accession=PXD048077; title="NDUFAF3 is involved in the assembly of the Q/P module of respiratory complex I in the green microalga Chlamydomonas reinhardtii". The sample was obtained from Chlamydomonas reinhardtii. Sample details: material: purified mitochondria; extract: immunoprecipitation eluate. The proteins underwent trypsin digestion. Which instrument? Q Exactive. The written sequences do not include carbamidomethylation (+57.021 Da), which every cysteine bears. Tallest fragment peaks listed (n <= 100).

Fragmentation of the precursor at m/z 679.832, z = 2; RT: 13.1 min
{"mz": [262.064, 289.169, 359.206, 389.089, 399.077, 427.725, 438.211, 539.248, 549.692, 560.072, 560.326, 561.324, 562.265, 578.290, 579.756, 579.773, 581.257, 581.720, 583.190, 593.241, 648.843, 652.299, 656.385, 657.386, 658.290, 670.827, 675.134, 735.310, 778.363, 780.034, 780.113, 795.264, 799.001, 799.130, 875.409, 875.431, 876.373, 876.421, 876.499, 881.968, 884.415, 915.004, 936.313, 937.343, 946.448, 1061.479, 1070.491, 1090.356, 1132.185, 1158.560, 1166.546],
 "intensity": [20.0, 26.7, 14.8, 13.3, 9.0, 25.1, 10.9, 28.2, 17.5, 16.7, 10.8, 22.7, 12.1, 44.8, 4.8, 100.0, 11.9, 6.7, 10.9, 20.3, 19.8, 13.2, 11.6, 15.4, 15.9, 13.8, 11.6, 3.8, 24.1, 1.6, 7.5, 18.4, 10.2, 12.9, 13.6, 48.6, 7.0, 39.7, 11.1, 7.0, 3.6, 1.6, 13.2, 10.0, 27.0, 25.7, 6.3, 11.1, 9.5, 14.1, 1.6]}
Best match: LSPDAPAEASTSGR
Probability: 0.90
Explained intensity: 38%
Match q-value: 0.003
Species: Chlamydomonas reinhardtii
Measured neutral mass: 1357.649 Da
Peptide ends: one end was not made by the enzyme
Stretches of unproven order: L1-S2, A7-E8, A9-R14
Assignments: 578.290 = y6 | 778.363 = y8 | 875.431 = y9 | 438.211 = y9^2 | 946.448 = y10 | 1061.479 = y11 | 1158.560 = y12 | 579.773 = y12^2 | 1166.546 = b13-H2O | 670.827 = prec-H2O^2 | 581.257 = int PDAPAE